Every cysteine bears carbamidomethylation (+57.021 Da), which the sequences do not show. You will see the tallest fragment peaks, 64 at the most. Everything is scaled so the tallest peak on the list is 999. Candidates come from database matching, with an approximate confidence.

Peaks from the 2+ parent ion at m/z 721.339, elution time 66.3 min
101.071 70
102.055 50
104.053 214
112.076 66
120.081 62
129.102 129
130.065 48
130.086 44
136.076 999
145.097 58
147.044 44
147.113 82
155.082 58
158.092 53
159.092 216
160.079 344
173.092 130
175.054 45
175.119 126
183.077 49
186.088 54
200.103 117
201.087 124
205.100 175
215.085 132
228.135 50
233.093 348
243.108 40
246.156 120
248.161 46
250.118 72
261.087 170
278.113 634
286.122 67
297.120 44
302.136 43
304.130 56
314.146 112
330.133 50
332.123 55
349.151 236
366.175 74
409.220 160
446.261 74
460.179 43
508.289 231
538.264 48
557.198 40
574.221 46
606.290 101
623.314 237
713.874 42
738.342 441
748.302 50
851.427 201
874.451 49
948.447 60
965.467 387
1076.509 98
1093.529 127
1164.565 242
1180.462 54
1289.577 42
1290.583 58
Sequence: YNAQNIDDVYAR
Assignment confidence: very strong, 99%
Calculated monoisotopic mass: 1440.6634 Da; Explained intensity: 62%; Stretches of unproven order: Y1-N2
Peak identities: 175.119 y1 | 246.156 y2 | 409.220 y3 | 508.289 y4 | 623.314 y5 | 738.342 y6 | 851.427 y7 | 965.467 y8 | 1093.529 y9 | 1164.565 y10 | 278.113 b2 | 349.151 b3 | 158.092 y1-NH3 | 606.290 y5-NH3 | 948.447 y8-NH3 | 1076.509 y9-NH3 | 538.264 y9-H2O²⁺ | 261.087 b2-NH3 | 332.123 b3-NH3 | 460.179 b4-NH3 | 574.221 b5-NH3 | 250.118 a2 | 186.088 int(NA) | 200.103 int(AQ) | 228.135 int(NI) | 243.108 int(QN) | 314.146 int(NAQ) | 101.071 Imm-Q | 136.076 Imm-Y

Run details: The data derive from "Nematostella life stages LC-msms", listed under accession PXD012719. The sample is from Nematostella vectensis. The digesting enzyme was trypsin. Note that the data were acquired on Q Exactive with HCD fragmentation.